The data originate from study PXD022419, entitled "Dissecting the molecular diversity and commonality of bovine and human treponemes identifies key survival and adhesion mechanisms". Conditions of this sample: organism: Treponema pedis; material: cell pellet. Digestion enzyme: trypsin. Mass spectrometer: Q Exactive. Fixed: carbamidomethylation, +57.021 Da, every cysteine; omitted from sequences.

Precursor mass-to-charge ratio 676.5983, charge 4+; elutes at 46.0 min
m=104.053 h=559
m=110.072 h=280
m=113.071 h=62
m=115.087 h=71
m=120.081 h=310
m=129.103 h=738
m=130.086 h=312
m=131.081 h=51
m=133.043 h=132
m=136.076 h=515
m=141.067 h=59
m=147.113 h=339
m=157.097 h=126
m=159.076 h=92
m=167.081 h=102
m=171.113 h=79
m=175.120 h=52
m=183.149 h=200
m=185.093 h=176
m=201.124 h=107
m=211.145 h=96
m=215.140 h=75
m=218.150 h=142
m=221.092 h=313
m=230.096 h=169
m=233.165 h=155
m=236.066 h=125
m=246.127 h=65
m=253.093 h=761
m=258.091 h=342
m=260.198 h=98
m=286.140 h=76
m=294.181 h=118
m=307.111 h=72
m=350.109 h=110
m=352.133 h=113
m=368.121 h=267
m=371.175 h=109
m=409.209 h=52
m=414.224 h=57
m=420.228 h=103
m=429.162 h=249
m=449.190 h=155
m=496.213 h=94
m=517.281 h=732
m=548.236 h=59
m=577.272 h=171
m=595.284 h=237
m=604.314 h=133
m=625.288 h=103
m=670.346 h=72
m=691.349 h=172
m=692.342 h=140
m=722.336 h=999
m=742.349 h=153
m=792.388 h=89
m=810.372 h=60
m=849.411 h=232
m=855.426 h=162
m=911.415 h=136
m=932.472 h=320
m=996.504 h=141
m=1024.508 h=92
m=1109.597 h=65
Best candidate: DHDKVFLGDKEIGVVTTGTSSPCLK - very strong, 99%
Chemical formula: C117H191N31O40S; Calculated monoisotopic mass: 2702.3585 Da; Bond coverage: 14 of 24; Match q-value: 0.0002; From protein: aminomethyltransferase (gcvT, S5ZVJ4); Position in protein: 292-316; Observed mass: 2702.364 Da; Order not shown by the fragments: D1-H2, G8-T17
Matched peaks:
- 147.113: y1
- 260.198: y2
- 420.228: y3
- 517.281: y4
- 604.314: y5
- 691.349: y6
- 792.388: y7
- 849.411: y8
- 253.093: b2
- 368.121: b3
- 496.213: b4
- 595.284: b5
- 742.349: b6
- 855.426: b7
- 129.103: y1-H2O
- 130.086: y1-NH3
- 350.109: b3-H2O
- 577.272: b5-H2O
- 286.140: int(LGD)
- 371.175: int(PCL)
- 110.072: imm. H
- 120.081: imm. F
- 133.043: imm. C(cam)